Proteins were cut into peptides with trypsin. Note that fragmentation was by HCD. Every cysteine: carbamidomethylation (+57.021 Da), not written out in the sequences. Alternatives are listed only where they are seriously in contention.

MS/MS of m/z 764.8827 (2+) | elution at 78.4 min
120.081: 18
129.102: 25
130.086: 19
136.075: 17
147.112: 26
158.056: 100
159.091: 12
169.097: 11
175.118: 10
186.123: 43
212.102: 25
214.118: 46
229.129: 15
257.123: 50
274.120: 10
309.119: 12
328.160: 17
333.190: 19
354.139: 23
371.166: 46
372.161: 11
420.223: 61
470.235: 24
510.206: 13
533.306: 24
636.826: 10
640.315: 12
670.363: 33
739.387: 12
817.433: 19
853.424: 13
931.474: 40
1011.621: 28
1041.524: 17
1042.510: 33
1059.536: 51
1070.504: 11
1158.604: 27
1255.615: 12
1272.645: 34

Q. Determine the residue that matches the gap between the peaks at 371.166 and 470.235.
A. Subtraction gives 99.069, which matches the residue mass of valine (V) (99.068).

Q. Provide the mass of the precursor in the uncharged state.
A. M = (m/z − 1.00728) × 2 = 1527.751 Da.

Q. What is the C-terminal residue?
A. Lysine (K).

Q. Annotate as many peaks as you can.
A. 147.112 y_1 +K, 333.190 y_2 +W, 420.223 y_3 +S, 533.306 y_4 +I, 670.363 y_5 +H, 817.433 y_6 +F, 931.474 y_7 +N, 1059.536 y_8 +Q, 1158.604 y_9 +V, 1272.645 y_10 +N, 636.826 y_10 2+, 158.056 b_1 +(+43.01)-N, 257.123 b_2 +V, 371.166 b_3 +N, 470.235 b_4 +V, 129.102 y_1-H2O, 130.086 y_1-NH3, 1041.524 y_8-H2O, 1042.510 y_8-NH3, 1255.615 y_10-NH3, 354.139 b_3-NH3, 229.129 a_2, 186.123 internal VN-CO, 214.118 internal VN, 274.120 internal SW, 120.081 imm F, 159.091 imm W

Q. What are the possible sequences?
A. (+43.01)-NVNVQNFHISWK
Confidence in the match: almost certain
Alternative assignments: none

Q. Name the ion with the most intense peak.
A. Identity of m/z 158.056: b_1 - the first residue (N), charge 1+.

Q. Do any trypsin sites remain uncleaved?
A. Zero missed sites.

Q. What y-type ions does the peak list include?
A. y1, y2, y3, y4, y5, y6, y7, y8, y9 and y10.

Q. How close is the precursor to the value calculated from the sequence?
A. Referenced to the computed m/z of 764.8864, the error is -4.8 ppm.